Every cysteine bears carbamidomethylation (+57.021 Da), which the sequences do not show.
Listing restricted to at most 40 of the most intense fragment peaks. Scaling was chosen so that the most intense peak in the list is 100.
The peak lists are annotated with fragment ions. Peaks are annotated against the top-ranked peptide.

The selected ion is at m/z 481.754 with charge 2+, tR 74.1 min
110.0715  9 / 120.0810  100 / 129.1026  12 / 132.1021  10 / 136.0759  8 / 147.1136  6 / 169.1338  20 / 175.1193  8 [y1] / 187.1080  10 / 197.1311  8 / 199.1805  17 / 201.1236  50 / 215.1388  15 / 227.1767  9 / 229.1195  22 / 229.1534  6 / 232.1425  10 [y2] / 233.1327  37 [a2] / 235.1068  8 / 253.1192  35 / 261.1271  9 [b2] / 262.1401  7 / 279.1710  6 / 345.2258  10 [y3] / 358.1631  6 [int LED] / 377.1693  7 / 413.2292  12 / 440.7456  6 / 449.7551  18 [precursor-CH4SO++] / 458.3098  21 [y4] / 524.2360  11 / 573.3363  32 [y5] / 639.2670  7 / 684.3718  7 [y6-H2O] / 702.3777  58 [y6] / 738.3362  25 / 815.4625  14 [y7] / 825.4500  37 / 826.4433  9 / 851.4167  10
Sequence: M[Oxidation]LEDLLGR
Confidence: very strong
Could also be: none close
Modifications: oxidation on M1; Chemical formula: C40H71N11O14S; Monoisotopic mass: 961.4903 Da; Bond coverage: 7 of 7; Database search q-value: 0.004; Protein's organism: Danio rerio

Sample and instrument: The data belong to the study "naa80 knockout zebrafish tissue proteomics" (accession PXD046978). Species sampled: Danio rerio. The digesting enzyme was trypsin. Run on Orbitrap Exploris 480, fragmented with HCD.